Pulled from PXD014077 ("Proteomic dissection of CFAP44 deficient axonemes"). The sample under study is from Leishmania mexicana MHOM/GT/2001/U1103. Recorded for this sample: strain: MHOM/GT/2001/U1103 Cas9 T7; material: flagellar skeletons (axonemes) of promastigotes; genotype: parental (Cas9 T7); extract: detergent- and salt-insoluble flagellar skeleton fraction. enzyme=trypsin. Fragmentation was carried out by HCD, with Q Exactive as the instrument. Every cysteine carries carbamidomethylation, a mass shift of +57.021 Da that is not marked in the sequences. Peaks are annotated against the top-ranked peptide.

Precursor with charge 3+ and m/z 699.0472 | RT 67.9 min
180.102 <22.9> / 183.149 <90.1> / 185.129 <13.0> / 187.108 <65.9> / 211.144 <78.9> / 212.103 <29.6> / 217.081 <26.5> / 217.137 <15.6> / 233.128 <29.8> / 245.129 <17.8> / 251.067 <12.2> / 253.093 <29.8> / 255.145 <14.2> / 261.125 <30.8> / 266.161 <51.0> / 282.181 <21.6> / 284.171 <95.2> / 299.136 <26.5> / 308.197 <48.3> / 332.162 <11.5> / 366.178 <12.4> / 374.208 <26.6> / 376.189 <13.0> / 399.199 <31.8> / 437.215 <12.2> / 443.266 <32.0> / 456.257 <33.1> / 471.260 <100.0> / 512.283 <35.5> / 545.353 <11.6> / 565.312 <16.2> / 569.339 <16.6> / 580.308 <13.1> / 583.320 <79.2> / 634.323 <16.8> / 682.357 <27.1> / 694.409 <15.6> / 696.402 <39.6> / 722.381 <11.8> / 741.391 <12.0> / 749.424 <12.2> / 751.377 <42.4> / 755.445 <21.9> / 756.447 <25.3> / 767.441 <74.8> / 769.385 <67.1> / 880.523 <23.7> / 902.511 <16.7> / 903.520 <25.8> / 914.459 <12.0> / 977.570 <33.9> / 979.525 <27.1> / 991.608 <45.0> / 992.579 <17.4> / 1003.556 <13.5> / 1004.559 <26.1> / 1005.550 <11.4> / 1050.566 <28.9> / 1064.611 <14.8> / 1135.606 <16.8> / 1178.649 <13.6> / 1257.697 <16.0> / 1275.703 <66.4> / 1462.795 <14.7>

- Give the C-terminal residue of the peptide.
  Lysine, symbol K.

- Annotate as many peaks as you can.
  187.108 b2 | 266.161 y2-18 | 282.181 internal-PLA | 284.171 y2 | 299.136 internal-PNS | 308.197 internal-PPI | 332.162 b3-18 | 366.178 internal-LDH | 374.208 internal-PIY | 399.199 y3 | 437.215 internal-ALDH | 471.260 internal-YPPI | 512.283 y4 | 565.312 y5-18 | 580.308 internal-PNSPLA | 583.320 y5 | 682.357 internal-PPIYPN | 696.402 y6 | 749.424 y7-18 | 767.441 y7 | 880.523 y8 | 977.570 y9 | 1004.559 y18(2+) | 1064.611 y10 | 1178.649 y11 | 1257.697 y12-18 | 1275.703 y12

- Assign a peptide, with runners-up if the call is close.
  SVYPPIYPNSPLAIALDHK
Match confidence: 0.99
Another precursor seems to contribute: IM[Oxidation]MTFSVIPSPR (2+, m/z 697.86): 261.125 b2 | 456.257 y4 | 569.339 y5 | 755.445 y7 | 902.511 y8 | 1003.556 y9